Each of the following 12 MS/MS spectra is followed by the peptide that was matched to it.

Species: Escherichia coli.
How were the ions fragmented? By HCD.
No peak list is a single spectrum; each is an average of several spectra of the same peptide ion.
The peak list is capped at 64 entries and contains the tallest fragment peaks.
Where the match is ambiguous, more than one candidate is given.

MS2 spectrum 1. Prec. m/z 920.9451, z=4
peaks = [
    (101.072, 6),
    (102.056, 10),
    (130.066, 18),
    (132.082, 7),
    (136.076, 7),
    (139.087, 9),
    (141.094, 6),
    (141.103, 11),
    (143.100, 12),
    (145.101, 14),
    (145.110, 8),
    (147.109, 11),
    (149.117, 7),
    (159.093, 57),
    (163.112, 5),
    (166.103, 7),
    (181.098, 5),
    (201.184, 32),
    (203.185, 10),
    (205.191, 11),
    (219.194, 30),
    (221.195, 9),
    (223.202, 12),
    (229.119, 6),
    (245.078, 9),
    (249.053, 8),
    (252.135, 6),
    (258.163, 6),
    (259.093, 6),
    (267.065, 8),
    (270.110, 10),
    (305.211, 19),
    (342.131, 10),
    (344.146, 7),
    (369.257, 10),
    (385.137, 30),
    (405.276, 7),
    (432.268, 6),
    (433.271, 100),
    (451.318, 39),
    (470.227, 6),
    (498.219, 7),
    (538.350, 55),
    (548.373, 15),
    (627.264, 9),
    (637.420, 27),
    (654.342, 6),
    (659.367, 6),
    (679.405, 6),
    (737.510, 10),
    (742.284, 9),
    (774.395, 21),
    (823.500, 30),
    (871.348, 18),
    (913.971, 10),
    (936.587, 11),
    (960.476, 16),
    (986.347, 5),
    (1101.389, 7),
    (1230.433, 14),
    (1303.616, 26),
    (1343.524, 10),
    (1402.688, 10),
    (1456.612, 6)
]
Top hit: (itraq8)-QPEDWLDDVPGDDIEDEDDEIIWVSK(itraq8)
Assignment confidence: good
Bonds covered: 11 of 25
Protein match: Dual-action ribosomal maturation protein DarP (darP, P0A8X0)
Protein's organism: Escherichia coli
Ion assignments: 101.072 is Imm-Q, 102.056 is Imm-E, 159.093 is Imm-W, 229.119 is internal LD, 245.078 is internal ED, 270.110 is internal PGD, 305.211 is whole tag, 342.131 is internal PED, 344.146 is internal LDD, 385.137 is internal PGDD, 405.276 is a1, 433.271 is b1, 451.318 is y1, 498.219 is internal PGDDI, 538.350 is y2, 627.264 is internal PGDDIE, 637.420 is y3, 659.367 is b3, 774.395 is b4, 823.500 is y4, 936.587 is y5, 960.476 is b5, 1303.616 is b8, 1402.688 is b9

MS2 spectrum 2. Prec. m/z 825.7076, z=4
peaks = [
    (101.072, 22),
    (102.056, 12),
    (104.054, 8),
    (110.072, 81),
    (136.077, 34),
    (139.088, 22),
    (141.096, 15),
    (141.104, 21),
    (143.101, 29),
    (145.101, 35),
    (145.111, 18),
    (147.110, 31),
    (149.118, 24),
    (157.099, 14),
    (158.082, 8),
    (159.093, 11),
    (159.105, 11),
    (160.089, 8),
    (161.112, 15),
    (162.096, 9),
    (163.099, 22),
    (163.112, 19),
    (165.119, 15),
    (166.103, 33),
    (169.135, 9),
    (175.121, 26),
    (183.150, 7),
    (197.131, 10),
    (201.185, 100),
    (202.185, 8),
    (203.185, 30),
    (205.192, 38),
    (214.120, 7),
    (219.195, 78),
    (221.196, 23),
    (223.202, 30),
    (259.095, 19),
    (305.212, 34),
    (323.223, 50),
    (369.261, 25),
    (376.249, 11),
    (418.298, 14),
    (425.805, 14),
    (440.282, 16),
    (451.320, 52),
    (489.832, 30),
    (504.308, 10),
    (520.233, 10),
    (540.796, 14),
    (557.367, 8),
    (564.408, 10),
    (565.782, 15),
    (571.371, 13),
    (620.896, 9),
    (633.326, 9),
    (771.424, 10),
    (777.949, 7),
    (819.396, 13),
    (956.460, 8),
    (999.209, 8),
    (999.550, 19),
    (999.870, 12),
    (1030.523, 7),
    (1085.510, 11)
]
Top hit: (itraq8)-K(itraq8)LQYVNEALK(itraq8)DEHWIC(cam)GQR
Assignment confidence: firm
Bonds covered: 13 of 18
Protein match: Glutathione S-transferase GstA (gstA, P0A9D2)
Protein's organism: Escherichia coli
Ion assignments: 101.072 is Imm-Q, 102.056 is Imm-E, 110.072 is Imm-H, 136.077 is Imm-Y, 159.093 is Imm-W, 175.121 is y1, 305.212 is whole tag, 369.261 is b1²⁺, 425.805 is b2²⁺, 489.832 is b3²⁺, 520.233 is y4, 571.371 is b4²⁺, 620.896 is b5²⁺, 633.326 is y5, 777.949 is b8²⁺, 819.396 is y6, 956.460 is y7, 999.870 is b17³⁺, 1030.523 is y14²⁺, 1085.510 is y8

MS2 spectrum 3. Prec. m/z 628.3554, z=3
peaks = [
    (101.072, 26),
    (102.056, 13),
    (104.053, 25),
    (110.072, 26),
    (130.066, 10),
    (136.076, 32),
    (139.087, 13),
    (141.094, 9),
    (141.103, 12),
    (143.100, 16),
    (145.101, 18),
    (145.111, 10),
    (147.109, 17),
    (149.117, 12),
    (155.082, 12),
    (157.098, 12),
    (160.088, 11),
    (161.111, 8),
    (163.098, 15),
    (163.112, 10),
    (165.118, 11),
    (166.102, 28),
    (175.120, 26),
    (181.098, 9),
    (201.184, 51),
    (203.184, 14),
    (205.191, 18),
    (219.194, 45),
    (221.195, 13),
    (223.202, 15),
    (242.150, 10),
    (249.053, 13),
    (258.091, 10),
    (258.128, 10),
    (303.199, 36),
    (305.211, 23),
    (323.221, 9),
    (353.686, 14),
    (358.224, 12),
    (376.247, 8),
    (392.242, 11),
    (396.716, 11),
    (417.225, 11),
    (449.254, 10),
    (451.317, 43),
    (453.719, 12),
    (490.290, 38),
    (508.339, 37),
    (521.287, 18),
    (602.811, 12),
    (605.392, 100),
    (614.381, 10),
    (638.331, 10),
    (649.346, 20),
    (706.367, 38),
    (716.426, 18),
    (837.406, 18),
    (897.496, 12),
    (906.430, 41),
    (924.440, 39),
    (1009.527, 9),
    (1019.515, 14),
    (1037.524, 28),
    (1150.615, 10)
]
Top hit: (itraq8)-SEQGMSLLQPGK(itraq8)
Assignment confidence: firm
Bonds covered: 11 of 11
Protein match: Bifunctional protein HldE (hldE, P76658)
Protein's organism: Escherichia coli
Ion assignments: 101.072 is Imm-Q, 102.056 is Imm-E, 104.053 is Imm-M, 303.199 is y3²⁺, 305.211 is whole tag, 392.242 is b1, 451.317 is y1, 508.339 is y2, 521.287 is b2, 605.392 is y3, 649.346 is b3, 706.367 is b4, 716.426 is y4-NH3, 837.406 is b5, 906.430 is b6-H2O, 924.440 is b6, 1009.527 is a7, 1019.515 is b7-H2O, 1037.524 is b7, 1150.615 is b8

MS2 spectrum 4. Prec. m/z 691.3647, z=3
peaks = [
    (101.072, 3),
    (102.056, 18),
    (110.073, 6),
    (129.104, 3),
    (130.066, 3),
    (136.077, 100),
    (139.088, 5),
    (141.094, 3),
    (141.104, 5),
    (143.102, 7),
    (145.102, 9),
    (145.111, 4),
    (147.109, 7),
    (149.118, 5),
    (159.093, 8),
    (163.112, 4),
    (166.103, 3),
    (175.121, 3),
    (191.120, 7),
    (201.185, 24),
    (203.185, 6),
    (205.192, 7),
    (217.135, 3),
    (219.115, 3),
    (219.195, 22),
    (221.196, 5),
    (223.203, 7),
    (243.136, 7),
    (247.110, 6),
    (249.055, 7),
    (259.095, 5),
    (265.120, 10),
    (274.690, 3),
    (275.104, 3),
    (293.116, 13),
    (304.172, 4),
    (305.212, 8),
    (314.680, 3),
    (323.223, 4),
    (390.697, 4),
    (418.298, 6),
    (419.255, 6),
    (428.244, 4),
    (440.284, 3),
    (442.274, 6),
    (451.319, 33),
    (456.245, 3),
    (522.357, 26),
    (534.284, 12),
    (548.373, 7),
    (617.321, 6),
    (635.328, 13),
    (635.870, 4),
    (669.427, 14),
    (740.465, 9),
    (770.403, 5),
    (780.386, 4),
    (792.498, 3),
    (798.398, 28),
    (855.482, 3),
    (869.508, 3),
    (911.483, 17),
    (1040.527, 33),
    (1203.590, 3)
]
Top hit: (itraq8)-NDTYLEYEAFAK(itraq8)
Assignment confidence: firm
Bonds covered: 11 of 11
Protein match: Nucleoside-specific channel-forming protein Tsx (tsx, P0A927)
Protein's organism: Escherichia coli
Ion assignments: 102.056 is Imm-E, 136.077 is Imm-Y, 191.120 is internal AF-CO, 219.115 is internal AF, 243.136 is internal LE, 247.110 is internal TY-H2O, 265.120 is internal TY, 275.104 is internal EY-H2O, 293.116 is internal EY, 305.212 is whole tag, 419.255 is b1, 451.319 is y1, 522.357 is y2, 534.284 is b2, 617.321 is b3-H2O, 635.328 is b3, 669.427 is y3, 740.465 is y4, 770.403 is a4, 780.386 is b4-H2O, 798.398 is b4, 869.508 is y5, 911.483 is b5, 1040.527 is b6, 1203.590 is b7

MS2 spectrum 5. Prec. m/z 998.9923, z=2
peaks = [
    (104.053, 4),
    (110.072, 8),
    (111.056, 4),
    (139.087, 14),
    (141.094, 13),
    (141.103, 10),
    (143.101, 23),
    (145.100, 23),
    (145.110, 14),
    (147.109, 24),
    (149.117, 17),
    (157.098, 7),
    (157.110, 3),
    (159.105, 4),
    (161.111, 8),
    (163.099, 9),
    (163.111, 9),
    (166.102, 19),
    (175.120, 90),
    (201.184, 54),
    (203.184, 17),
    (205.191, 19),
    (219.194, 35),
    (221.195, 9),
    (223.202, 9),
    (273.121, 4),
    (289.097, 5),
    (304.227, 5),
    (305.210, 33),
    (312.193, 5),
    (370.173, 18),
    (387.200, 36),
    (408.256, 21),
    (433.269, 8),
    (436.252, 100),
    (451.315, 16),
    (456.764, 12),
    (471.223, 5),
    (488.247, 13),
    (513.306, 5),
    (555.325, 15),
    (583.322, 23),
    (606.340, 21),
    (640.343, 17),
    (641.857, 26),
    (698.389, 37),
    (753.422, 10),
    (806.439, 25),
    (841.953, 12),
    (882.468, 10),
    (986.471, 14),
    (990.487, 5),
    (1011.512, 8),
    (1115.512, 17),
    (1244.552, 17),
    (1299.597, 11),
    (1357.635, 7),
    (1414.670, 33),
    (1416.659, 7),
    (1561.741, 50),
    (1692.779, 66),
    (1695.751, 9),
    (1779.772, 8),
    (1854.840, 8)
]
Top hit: (itraq8)-MFGLEEC(cam)QPLTPDR
Assignment confidence: firm
Bonds covered: 10 of 13
Protein match: Hydroxyacylglutathione hydrolase GloC (gloC, P75849)
Protein's organism: Escherichia coli
Ion assignments: 104.053 is Imm-M, 157.110 is y1-H2O, 175.120 is y1, 273.121 is y2-NH3, 289.097 is internal C(cam)Q, 305.210 is whole tag, 312.193 is internal PLT, 370.173 is y3-NH3, 387.200 is y3, 408.256 is a1, 436.252 is b1, 471.223 is y4-NH3, 488.247 is y4, 555.325 is a2, 583.322 is b2, 640.343 is b3, 698.389 is y6, 753.422 is b4, 882.468 is b5, 986.471 is y8, 990.487 is p-NH3²⁺, 1011.512 is b6, 1115.512 is y9, 1244.552 is y10, 1299.597 is b8, 1357.635 is y11, 1414.670 is y12, 1561.741 is y13

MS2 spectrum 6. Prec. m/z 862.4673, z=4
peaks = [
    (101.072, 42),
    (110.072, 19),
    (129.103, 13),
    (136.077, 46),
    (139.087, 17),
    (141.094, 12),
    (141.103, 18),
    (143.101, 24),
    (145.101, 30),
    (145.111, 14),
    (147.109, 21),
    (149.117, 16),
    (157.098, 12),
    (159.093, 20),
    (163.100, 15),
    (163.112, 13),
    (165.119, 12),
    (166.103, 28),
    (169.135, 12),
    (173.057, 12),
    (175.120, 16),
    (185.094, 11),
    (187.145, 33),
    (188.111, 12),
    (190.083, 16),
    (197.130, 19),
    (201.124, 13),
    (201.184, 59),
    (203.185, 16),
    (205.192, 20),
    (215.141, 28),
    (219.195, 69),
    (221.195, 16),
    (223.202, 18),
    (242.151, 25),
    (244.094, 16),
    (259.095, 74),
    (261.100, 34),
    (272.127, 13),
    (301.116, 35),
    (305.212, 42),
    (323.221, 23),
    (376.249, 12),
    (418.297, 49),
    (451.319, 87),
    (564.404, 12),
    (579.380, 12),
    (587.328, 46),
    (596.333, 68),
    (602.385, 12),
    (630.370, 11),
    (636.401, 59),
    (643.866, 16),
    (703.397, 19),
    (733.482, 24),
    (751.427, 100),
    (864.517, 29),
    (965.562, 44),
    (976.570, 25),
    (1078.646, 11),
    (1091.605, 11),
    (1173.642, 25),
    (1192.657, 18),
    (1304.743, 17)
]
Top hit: (itraq8)-LTTLQDNTITTSLQYAN(deam)GQITLN(deam)GQK(itraq8)
Assignment confidence: good
Bonds covered: 11 of 25
Protein match: Protein YdgA (ydgA, P77804)
Protein's organism: Escherichia coli
Ion assignments: 101.072 is Imm-Q, 136.077 is Imm-Y, 244.094 is internal AN(deam)G, 301.116 is internal N(deam)GQ, 305.212 is whole tag, 418.297 is b1, 451.319 is y1, 579.380 is y2, 602.385 is b3-H2O, 636.401 is y3, 733.482 is b4, 751.427 is y4, 864.517 is y5, 965.562 is y6, 976.570 is b6, 1078.646 is y7, 1173.642 is b8-H2O, 1304.743 is b9

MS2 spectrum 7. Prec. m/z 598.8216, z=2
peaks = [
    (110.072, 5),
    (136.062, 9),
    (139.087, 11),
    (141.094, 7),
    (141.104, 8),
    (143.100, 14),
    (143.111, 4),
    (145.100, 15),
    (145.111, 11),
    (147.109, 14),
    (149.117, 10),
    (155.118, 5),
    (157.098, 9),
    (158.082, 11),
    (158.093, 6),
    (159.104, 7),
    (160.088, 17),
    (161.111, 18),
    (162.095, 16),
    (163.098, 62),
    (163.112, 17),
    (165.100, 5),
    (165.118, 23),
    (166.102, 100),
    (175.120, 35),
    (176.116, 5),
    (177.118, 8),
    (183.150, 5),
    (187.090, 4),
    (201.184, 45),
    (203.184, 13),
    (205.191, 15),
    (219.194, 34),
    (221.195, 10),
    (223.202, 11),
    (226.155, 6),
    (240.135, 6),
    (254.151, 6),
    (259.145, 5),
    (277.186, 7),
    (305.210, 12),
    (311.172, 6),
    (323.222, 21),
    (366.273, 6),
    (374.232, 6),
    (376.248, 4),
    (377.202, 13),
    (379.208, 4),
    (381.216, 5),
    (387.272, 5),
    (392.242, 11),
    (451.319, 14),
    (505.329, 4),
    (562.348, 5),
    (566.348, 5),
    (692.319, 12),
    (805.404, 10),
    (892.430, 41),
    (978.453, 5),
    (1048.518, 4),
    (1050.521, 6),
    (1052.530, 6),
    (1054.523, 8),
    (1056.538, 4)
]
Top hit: (itraq8)-SLGMNNTR
Assignment confidence: good
Bonds covered: 4 of 7
Protein match: D-alanyl-D-alanine endopeptidase (pbpG, P0AFI5)
Protein's organism: Escherichia coli
Ion assignments: 158.093 is y1-NH3, 175.120 is y1, 259.145 is y2-NH3, 305.210 is whole tag, 392.242 is b1, 505.329 is b2, 562.348 is b3, 692.319 is y6, 805.404 is y7

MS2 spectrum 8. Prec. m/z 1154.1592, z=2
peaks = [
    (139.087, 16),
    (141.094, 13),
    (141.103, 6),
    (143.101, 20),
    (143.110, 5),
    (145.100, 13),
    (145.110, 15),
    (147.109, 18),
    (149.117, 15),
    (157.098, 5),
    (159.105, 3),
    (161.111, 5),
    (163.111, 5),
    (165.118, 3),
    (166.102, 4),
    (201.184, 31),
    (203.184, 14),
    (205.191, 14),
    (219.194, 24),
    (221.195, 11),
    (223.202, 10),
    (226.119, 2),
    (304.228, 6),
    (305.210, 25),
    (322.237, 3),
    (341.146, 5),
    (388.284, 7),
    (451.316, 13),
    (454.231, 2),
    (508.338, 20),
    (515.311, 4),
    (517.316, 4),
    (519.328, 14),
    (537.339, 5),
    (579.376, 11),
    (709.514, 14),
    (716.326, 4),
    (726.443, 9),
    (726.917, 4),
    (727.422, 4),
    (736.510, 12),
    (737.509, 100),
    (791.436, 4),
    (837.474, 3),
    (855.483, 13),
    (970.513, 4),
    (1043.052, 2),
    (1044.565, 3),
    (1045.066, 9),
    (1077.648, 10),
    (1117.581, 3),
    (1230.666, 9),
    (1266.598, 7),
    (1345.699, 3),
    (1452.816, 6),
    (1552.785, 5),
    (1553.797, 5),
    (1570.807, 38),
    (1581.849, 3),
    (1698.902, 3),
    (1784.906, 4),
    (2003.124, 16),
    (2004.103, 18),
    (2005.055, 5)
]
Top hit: (itraq8)-K(itraq8)PQDLFDEFAGK(itraq8)
Assignment confidence: firm
Bonds covered: 10 of 11
Protein match: 2-oxoglutarate dehydrogenase E1 component (sucA, P0AFG3)
Protein's organism: Escherichia coli
Ion assignments: 226.119 is internal PQ, 305.210 is whole tag, 341.146 is internal PQD, 451.316 is y1, 454.231 is internal PQDL, 508.338 is y2, 579.376 is y3, 709.514 is a1, 716.326 is internal PQDLFD, 726.443 is y4, 726.917 is b7²⁺, 727.422 is b7²⁺ isotope, 737.509 is b1, 791.436 is b8²⁺, 837.474 is y5-H2O, 855.483 is y5, 970.513 is y6, 1077.648 is b4, 1117.581 is y7, 1230.666 is y8, 1345.699 is y9, 1452.816 is b7, 1552.785 is y11-H2O, 1553.797 is y11-H2O isotope, 1570.807 is y11

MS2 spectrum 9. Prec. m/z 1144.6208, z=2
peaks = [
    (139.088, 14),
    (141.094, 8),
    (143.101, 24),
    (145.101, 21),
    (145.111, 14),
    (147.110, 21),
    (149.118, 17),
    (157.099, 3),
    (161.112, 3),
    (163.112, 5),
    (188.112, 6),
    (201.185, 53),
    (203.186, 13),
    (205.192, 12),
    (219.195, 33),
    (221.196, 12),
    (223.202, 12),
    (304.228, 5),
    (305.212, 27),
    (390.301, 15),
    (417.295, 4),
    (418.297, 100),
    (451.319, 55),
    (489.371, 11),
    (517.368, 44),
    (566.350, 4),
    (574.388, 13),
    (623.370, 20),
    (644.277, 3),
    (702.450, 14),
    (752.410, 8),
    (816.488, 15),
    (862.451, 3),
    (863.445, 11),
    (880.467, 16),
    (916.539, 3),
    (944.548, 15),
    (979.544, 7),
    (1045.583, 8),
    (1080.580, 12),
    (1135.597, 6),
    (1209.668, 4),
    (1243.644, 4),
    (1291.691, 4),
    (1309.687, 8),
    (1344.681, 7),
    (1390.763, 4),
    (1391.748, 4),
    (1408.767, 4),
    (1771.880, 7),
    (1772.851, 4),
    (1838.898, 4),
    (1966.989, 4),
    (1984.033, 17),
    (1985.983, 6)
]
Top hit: (itraq8)-LVGQNQTYTVQEGDK(itraq8)
Assignment confidence: firm
Bonds covered: 14 of 14
Protein match: Probable L,D-transpeptidase YnhG (ynhG, P76193)
Protein's organism: Escherichia coli
Ion assignments: 157.099 is internal VG, 305.212 is whole tag, 390.301 is a1, 418.297 is b1, 451.319 is y1, 489.371 is a2, 517.368 is b2, 566.350 is y2, 574.388 is b3, 623.370 is y3, 702.450 is b4, 752.410 is y4, 816.488 is b5, 862.451 is y5-H2O, 863.445 is y5-NH3, 880.467 is y5, 944.548 is b6, 979.544 is y6, 1045.583 is b7, 1080.580 is y7, 1135.597 is p-H2O²⁺, 1243.644 is y8, 1291.691 is b9-H2O, 1309.687 is b9, 1344.681 is y9, 1390.763 is b10-H2O, 1391.748 is b10-NH3, 1408.767 is b10, 1771.880 is y13

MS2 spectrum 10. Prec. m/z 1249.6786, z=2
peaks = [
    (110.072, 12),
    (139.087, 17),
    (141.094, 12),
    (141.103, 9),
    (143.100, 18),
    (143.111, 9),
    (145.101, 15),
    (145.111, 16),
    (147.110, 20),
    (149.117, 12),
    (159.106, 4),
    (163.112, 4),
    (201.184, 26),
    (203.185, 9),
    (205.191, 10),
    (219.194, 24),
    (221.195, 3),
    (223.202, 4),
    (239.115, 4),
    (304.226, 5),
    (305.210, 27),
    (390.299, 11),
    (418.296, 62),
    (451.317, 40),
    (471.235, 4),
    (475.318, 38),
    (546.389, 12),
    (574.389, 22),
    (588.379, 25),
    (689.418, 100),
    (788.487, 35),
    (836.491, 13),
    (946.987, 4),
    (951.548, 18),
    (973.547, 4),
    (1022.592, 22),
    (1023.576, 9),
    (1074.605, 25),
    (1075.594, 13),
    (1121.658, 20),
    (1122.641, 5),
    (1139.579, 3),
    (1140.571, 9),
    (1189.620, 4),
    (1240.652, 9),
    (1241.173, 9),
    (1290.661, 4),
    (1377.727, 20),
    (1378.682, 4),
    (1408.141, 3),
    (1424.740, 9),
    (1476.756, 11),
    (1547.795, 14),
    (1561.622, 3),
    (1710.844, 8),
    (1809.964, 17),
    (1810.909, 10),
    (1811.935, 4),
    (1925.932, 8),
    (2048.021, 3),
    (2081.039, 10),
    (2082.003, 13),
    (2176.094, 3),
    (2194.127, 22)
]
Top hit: (itraq8)-LGVDVYAVSTDTHFTHK(itraq8)
Assignment confidence: firm
Bonds covered: 16 of 16
Protein match: Alkyl hydroperoxide reductase C (ahpC, P0AE08)
Protein's organism: Escherichia coli
Ion assignments: 110.072 is Imm-H, 239.115 is internal TH, 305.210 is whole tag, 390.299 is a1, 418.296 is b1, 451.317 is y1, 475.318 is b2, 546.389 is a3, 574.389 is b3, 588.379 is y2, 689.418 is b4, 788.487 is b5, 836.491 is y4, 946.987 is b15-H2O²⁺, 951.548 is b6, 973.547 is y5, 1022.592 is b7, 1074.605 is y6, 1075.594 is y6 isotope, 1121.658 is b8, 1189.620 is y7, 1240.652 is p-H2O²⁺, 1241.173 is p-NH3²⁺, 1290.661 is y8, 1377.727 is y9, 1424.740 is b11, 1476.756 is y10, 1547.795 is y11, 1710.844 is y12, 1809.964 is b14, 2048.021 is b16, 2081.039 is y16

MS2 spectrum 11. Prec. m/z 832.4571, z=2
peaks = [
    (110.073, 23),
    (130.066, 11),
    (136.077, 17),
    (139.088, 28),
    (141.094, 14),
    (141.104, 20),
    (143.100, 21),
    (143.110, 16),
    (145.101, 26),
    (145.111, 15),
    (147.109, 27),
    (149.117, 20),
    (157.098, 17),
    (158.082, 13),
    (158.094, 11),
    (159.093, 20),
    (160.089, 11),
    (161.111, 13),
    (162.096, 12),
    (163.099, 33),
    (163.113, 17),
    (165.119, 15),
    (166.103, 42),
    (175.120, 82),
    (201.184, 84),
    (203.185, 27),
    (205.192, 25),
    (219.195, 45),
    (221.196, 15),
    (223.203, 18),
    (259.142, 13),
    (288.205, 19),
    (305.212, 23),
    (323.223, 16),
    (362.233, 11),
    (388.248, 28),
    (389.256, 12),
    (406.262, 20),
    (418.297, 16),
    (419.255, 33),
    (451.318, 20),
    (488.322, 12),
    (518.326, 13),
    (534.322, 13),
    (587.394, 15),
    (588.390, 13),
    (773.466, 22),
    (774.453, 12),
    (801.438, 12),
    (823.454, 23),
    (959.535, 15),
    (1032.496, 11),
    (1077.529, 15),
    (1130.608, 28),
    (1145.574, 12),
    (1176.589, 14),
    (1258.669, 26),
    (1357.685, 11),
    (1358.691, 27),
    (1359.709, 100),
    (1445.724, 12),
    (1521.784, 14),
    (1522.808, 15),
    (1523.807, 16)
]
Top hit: (itraq8)-TQGNWGEVVLTR
Assignment confidence: firm
Bonds covered: 8 of 11
Protein match: DNA recombination protein RmuC (rmuC, P0AG71)
Protein's organism: Escherichia coli
Ion assignments: 158.094 is y1-NH3, 159.093 is Imm-W, 175.120 is y1, 259.142 is y2-NH3, 305.212 is whole tag, 389.256 is y3, 406.262 is b1, 488.322 is y4, 534.322 is b2, 587.394 is y5, 773.466 is y7, 823.454 is p-H2O²⁺, 959.535 is y8, 1077.529 is b7, 1130.608 is y10, 1176.589 is b8, 1258.669 is y11

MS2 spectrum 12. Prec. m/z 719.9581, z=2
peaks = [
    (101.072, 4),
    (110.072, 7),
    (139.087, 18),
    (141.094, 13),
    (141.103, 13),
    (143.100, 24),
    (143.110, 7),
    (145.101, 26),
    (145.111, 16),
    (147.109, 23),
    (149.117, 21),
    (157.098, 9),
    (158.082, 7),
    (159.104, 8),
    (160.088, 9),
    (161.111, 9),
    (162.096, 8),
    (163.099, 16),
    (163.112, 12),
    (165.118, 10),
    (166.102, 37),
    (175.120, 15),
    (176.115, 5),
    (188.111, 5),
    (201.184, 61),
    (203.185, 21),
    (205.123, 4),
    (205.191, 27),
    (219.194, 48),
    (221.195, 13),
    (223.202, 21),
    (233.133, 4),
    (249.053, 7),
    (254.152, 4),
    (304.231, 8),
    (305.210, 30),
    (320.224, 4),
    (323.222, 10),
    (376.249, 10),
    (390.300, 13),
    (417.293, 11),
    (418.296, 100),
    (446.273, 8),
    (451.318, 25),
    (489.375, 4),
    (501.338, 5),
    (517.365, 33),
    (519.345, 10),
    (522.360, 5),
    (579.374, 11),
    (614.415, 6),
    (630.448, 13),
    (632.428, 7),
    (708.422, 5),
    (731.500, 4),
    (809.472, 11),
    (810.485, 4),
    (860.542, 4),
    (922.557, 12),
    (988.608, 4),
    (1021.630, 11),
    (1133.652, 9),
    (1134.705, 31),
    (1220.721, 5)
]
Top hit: (itraq8)-LVLTEGAK(itraq8)
Assignment confidence: firm
Bonds covered: 7 of 7
Protein match: Cysteine synthase A (cysK, P0ABK5)
Protein's organism: Escherichia coli
Ion assignments: 305.210 is whole tag, 390.300 is a1, 418.296 is b1, 451.318 is y1, 489.375 is a2, 517.365 is b2, 522.360 is y2, 579.374 is y3, 630.448 is b3, 708.422 is y4, 731.500 is b4, 809.472 is y5, 810.485 is y5 isotope, 860.542 is b5, 922.557 is y6, 988.608 is b7, 1021.630 is y7